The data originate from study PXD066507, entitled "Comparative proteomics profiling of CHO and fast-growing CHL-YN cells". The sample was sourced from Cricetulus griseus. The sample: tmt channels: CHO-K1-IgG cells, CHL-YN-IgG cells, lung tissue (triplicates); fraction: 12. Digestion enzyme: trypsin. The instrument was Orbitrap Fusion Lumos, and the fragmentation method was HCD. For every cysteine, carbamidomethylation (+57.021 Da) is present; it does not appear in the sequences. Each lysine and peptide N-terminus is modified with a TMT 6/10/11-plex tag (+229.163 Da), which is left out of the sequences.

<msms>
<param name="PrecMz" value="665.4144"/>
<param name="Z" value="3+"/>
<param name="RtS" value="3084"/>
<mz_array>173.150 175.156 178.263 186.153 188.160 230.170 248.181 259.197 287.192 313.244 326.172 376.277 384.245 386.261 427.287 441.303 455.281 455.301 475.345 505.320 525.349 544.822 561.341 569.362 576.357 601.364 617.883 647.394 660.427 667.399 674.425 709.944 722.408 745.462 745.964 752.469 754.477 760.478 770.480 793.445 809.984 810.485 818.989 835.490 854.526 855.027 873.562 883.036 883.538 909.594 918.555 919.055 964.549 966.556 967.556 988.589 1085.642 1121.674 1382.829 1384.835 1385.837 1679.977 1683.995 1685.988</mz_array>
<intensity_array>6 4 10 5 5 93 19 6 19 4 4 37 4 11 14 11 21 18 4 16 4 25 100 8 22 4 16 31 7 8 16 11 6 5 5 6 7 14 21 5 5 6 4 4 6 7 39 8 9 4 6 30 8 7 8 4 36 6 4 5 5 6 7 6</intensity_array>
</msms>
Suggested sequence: GPAPKPDLLAAEK (99%)
PTMs: only the fixed ones
Molecular formula: C83[13C]12H159N18[15N]3O24
Monoisotopic mass: 1993.2180 Da
Error: +1.7 ppm
Matched intensity: 70%
Observed mass: 1993.221 Da
Peak identities: 230.170 = cleaved tag, 259.197 = a1, 287.192 = b1, 326.172 = PDL internal, 376.277 = y1, 384.245 = b2, 427.287 = a3, 455.281 = b3, 455.301 = b5^2, 505.320 = y2, 561.341 = b7^2, 576.357 = y3, 617.883 = b8^2, 647.394 = y4, 667.399 = PKPD internal, 674.425 = b9^2, 709.944 = b10^2, 745.462 = b11^2, 745.964 = b11^2+i, 760.478 = y5, 770.480 = y10^2, 809.984 = b12^2, 810.485 = b12^2+i, 835.490 = PAPKPD internal, 854.526 = y12^2, 855.027 = y12^2+i, 873.562 = y6, 909.594 = b5, 988.589 = y7, 1085.642 = y8, 1121.674 = b7